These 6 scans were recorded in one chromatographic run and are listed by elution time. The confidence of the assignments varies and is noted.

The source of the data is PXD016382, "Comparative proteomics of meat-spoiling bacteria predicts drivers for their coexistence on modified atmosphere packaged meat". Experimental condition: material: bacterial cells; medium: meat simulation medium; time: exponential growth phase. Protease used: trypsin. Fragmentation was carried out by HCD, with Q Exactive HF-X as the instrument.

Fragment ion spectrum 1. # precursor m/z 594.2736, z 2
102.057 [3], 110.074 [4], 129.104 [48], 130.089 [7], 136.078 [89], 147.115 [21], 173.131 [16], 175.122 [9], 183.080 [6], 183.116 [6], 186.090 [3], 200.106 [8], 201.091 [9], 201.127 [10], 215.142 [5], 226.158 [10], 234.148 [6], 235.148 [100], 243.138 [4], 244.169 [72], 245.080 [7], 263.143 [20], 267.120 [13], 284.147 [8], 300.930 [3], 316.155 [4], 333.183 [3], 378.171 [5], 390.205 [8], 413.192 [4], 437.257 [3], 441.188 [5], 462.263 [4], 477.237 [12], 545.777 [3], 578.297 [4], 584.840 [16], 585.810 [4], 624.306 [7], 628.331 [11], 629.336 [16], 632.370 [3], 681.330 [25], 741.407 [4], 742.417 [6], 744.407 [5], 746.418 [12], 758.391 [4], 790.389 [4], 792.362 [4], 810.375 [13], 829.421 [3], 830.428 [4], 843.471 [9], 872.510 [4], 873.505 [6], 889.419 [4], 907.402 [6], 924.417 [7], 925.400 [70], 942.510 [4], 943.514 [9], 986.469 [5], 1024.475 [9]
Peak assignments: {"Imm-E": 102.057, "y1-18": 129.104, "y1-17": 130.089, "Imm-Y": 136.078, "y1": 147.115, "a2": 235.148, "int(N[+0.9840]E)": 245.080, "b2": 263.143, "y3-17": 316.155, "y3": 333.183, "b3": 378.171, "y4": 390.205, "y5": 477.237, "y6": 624.306, "y7": 681.330, "y8-18": 792.362, "y8": 810.375, "y9-18": 907.402, "y9": 925.400, "y10": 1024.475}
First choice: YVN[+0.9840]EGFSGGEK 99%
Elemental formula: C52H74N12O20 | Mass error: +15.5 ppm | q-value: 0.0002 | Organism: Brochothrix thermosphacta

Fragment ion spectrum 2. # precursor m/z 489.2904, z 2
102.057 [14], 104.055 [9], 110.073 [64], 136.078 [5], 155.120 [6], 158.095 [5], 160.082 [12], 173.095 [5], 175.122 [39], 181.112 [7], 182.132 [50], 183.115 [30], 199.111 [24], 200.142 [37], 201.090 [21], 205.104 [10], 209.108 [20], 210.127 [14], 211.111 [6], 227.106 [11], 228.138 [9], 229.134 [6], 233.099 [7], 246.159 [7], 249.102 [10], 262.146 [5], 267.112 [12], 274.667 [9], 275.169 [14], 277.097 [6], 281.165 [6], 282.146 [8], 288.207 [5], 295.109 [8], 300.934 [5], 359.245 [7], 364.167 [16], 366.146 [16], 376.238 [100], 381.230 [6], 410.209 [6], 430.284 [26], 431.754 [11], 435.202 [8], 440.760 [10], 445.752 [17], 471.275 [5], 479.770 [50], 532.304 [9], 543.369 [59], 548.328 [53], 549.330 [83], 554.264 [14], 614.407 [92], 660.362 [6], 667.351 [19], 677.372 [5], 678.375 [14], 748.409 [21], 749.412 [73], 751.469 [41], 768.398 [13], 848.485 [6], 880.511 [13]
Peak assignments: {"Imm-E": 102.057, "Imm-H": 110.073, "y1-17": 158.095, "y1": 175.122, "int(HA-28)": 181.112, "a2": 199.111, "int(HA)": 209.108, "b2": 227.106, "y2-17": 229.134, "y2": 246.159, "int(EH-18)": 249.102, "int(EH)": 267.112, "y3": 359.245, "b3": 364.167, "y7^2": 376.238, "y4": 430.284, "y8-18^2": 431.754, "b4": 435.202, "y8^2": 440.760, "y5": 543.369, "y6": 614.407, "y7": 751.469, "y8": 880.511}
First choice: PEHALAIAR 99%
Elemental formula: C43H72N14O12 | Mass error: +21.3 ppm | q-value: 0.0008 | Organism: Brochothrix thermosphacta

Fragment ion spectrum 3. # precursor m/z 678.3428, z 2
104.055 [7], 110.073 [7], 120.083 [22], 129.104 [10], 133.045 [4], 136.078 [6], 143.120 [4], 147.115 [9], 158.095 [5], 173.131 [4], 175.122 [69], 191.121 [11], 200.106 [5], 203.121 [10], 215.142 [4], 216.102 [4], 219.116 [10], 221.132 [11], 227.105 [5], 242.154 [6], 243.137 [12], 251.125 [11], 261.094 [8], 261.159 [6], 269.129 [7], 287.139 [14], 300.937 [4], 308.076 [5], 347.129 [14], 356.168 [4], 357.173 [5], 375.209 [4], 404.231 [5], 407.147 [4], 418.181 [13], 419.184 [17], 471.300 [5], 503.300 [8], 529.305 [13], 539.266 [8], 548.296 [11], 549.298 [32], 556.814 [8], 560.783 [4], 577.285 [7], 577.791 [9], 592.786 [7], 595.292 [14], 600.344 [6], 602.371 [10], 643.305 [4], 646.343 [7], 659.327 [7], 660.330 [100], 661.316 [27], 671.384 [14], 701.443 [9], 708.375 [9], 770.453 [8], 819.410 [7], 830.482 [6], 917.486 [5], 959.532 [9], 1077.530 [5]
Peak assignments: {"Imm-M": 104.055, "Imm-F": 120.083, "y1-17": 158.095, "y1": 175.122, "a2": 221.132, "y3": 404.231, "y4": 503.300, "y5": 602.371, "y6": 701.443, "y7": 830.482, "y8": 959.532}
First choice: TFM[+15.9949]EEVVVQTR at M+1 90%
Elemental formula: C58H95N15O20S | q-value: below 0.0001 | Organism: Brochothrix thermosphacta

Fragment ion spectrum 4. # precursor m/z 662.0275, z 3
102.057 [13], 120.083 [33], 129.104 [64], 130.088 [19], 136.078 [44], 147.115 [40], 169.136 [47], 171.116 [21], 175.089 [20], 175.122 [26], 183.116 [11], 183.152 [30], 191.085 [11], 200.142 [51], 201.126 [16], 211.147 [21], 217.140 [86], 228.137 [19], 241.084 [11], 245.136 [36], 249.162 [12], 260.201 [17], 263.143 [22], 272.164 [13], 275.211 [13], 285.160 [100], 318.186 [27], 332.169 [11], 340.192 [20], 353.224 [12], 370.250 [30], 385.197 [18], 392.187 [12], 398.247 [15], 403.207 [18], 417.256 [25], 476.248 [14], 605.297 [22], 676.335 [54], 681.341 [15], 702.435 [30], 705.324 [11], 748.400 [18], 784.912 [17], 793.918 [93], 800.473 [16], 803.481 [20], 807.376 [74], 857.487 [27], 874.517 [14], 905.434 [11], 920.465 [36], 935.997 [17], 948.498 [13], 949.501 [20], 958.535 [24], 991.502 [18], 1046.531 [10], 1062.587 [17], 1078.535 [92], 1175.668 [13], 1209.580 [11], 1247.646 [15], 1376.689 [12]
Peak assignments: {"Imm-E": 102.057, "y1-18": 129.104, "y1-17": 130.088, "y1": 147.115, "b2": 171.116, "y2": 275.211, "b3": 285.160, "int(PIE)": 340.192, "a4": 370.250, "b4": 398.247, "y14-18^2": 784.912, "y14^2": 793.918, "y8": 857.487, "y17^2": 935.997, "y9": 958.535, "y11": 1247.646, "y12": 1376.689}
First choice: IGNLPIESW[+15.9949]TGPLDAEKK 75%

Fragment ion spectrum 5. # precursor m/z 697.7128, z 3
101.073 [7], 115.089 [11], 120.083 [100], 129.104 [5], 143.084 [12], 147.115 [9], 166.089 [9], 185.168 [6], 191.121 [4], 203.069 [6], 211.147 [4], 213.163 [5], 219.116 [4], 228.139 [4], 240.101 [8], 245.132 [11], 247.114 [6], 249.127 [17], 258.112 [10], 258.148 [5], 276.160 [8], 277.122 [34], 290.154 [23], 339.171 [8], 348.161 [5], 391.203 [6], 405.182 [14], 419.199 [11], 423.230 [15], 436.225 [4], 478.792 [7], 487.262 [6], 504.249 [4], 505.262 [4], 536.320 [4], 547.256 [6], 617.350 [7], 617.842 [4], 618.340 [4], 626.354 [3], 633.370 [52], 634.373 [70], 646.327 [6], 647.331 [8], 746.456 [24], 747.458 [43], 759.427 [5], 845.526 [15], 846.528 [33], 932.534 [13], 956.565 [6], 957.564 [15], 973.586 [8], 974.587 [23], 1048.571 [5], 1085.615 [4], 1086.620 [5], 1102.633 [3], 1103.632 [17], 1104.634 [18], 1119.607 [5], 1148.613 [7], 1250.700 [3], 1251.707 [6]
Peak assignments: {"Imm-Q": 101.073, "y1-18": 129.104, "y1": 147.115, "b2": 203.069, "y9": 1048.571, "y10": 1119.607}
First choice: SDEQIATLLASLDETDLKK at M+1 65%

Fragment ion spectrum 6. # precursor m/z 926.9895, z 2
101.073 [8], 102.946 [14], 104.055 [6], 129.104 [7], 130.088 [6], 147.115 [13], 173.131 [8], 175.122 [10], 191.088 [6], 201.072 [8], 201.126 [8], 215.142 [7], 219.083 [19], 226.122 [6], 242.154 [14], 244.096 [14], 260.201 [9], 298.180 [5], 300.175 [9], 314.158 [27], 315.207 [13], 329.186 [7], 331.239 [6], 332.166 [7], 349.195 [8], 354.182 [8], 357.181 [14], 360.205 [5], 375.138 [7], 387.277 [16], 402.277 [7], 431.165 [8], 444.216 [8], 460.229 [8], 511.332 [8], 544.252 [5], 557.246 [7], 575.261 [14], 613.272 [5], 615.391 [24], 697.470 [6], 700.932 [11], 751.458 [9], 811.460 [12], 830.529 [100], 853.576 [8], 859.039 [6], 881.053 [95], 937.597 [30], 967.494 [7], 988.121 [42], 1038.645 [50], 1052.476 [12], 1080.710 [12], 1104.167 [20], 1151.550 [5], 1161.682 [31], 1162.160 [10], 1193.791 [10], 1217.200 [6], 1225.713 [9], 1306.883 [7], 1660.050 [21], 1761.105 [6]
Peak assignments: {"Imm-Q": 101.073, "Imm-M": 104.055, "y1-18": 129.104, "y1-17": 130.088, "y1": 147.115, "y2-17": 201.126, "b2": 215.142, "b3": 329.186, "y3": 331.239, "b4": 444.216, "b5-18": 557.246, "b5": 575.261}
First choice: TLNDMRQEYEQLIAK at M+1 35%; else IWFYTAFLGQDPVPAK 15%
The evidence is split between these peptides.